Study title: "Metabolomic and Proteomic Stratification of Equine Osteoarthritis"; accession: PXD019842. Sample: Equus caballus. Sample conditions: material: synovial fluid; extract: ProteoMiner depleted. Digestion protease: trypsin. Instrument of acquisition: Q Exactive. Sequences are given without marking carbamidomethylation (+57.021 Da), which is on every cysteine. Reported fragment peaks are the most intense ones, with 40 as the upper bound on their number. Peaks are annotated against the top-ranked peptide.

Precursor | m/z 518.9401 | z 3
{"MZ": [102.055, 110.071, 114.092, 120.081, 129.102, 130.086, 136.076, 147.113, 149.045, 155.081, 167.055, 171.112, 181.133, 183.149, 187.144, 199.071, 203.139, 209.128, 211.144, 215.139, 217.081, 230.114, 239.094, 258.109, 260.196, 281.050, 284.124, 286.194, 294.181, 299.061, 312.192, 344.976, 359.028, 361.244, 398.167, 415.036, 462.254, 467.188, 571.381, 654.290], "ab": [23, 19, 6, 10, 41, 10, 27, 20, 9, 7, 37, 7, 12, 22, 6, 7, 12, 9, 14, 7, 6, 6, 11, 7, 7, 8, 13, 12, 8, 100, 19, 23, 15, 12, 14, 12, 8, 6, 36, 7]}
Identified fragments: y1 +K 147.113, y2 +L 260.196, y3 +T 361.244, y5 +PL 571.381, y5^2 286.194, b2 +QE 258.109, y1-H2O 129.102, y1-NH3 130.086, a2 230.114, immonium E 102.055
Peptide candidates: {"QEPGENSEIPLTLK": "90%"}
Mods: none
Chemical formula: C67H111N17O25
Error: +3.1 ppm
Matched intensity: 27%
Bonds covered: 5 of 13
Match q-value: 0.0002
Protein match: Glutathione peroxidase (GPX3, A0A9L0SW24)
Residues the ladder does not order: Q1-E2, P3-I9, P10-L11